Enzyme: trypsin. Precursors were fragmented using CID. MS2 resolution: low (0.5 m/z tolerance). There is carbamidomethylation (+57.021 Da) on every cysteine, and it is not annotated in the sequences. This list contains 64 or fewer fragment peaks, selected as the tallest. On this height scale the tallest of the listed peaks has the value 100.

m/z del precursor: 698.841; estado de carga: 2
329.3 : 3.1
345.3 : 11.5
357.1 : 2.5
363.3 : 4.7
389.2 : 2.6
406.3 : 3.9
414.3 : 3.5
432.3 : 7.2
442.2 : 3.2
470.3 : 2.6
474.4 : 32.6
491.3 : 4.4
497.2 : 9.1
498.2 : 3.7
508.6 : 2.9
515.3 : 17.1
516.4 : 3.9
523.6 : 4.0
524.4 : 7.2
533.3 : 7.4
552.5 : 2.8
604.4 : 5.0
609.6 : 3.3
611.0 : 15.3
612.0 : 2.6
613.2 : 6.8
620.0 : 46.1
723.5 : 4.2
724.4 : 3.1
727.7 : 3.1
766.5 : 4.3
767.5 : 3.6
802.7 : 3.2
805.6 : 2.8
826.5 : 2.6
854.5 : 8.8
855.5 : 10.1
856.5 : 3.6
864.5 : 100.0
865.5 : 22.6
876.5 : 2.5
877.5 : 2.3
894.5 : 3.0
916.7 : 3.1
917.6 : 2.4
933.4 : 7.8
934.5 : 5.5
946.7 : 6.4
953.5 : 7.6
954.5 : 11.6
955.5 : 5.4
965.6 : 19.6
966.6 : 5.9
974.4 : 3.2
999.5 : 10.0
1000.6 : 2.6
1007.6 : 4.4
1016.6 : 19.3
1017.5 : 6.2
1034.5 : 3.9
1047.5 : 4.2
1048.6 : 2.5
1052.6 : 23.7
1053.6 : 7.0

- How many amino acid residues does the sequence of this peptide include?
  A total of 12 residues.

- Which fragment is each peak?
  363.3: y3; 491.3: y4; 604.4: y5; 864.5: y7; 965.6: y8; 1052.6: y9; 620.0: y10++; 345.3: b3; 432.3: b4; 533.3: b5; 474.4: y8-H2O++; 611.0: y10-H2O++; 414.3: b4-H2O; 515.3: b5-H2O; 1016.6: b9-H2O; 516.4: b5-H2O 13C; 865.5: y7 13C; 966.6: y8 13C; 1053.6: y9 13C

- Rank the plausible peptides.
  SAWSTPYLQSEK, 99%

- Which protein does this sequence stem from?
  Uncharacterized protein (B9G79_06585, A0A1Z3ND78, Bdellovibrio bacteriovorus), residues 129 to 140.

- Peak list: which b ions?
  b3, b4 and b5.